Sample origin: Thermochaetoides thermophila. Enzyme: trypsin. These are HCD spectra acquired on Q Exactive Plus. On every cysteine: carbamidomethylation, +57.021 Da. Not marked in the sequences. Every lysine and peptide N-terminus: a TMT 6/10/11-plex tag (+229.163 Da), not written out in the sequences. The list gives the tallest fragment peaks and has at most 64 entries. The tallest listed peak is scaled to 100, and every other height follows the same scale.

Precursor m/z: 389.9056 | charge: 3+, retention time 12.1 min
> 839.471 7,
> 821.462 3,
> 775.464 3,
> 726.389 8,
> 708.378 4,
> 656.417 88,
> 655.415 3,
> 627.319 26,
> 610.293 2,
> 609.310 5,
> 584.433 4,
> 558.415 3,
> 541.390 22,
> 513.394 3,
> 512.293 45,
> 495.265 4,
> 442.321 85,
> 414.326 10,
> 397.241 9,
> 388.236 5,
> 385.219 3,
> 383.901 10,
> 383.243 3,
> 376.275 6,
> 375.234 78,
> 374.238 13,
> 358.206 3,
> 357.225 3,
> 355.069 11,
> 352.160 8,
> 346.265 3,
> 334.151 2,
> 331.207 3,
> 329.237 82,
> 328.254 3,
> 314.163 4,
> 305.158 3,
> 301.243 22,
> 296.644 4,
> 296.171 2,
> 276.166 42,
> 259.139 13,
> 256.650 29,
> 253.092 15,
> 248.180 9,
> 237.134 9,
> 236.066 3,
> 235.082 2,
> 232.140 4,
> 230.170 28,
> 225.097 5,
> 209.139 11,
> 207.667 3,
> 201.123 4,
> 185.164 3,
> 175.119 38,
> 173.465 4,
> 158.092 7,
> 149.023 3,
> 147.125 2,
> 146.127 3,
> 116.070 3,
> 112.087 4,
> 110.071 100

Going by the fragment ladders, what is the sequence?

The precursor sits at m/z 389.9056 with charge 3+, so the neutral mass is 1166.695 Da.

Take water plus a proton (19.018) as the start and read the y series from the C-terminus:
y1 175.119: +156.101 = R
y2 276.166: +101.047 = T
y3 375.234: +99.068 = V
y4 512.293: +137.059 = H
y5 627.319: +115.026 = D
y6 726.389: +99.070 = V
y7 839.471: +113.082 = L/I
Spacing between the final y ion and MH+: 328.23 = V with the terminal +229.16

b series from the N-terminal end, starting value H+ (1.007):
b1 329.237: +328.230 = V with the terminal +229.16
b2 442.321: +113.084 = L/I
b3 541.390: +99.069 = V
b4 656.417: +115.027 = D

We match the spectrum to VIVDHVTR, calculated mass 1166.697 Da. The masses do not tell L from I, so that choice is not read from the ladders.

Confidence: 0.99
What each peak is:
110.071 immonium H
112.087 immonium R-NH3
158.092 y1-NH3+
175.119 y1+
201.123 int(VT)
209.139 int(HV-CO)
225.097 int(DH-CO)
230.170 cleaved tag
237.134 int(HV)
253.092 int(DH)
256.650 y4++
259.139 y2-NH3+
276.166 y2+
301.243 a1+
305.158 y5-H2O++
314.163 y5++
329.237 b1+
352.160 int(VDH)
357.225 y3-H2O+
358.206 y3-NH3+
375.234 y3+
383.901 precursor-H2O+++
388.236 b5-H2O++
397.241 b5++
414.326 a2+
442.321 b2+
495.265 y4-NH3+
512.293 y4+
513.394 a3+
541.390 b3+
609.310 y5-H2O+
610.293 y5-NH3+
627.319 y5+
656.417 b4+
708.378 y6-H2O+
726.389 y6+
775.464 b5-H2O+
821.462 y7-H2O+
839.471 y7+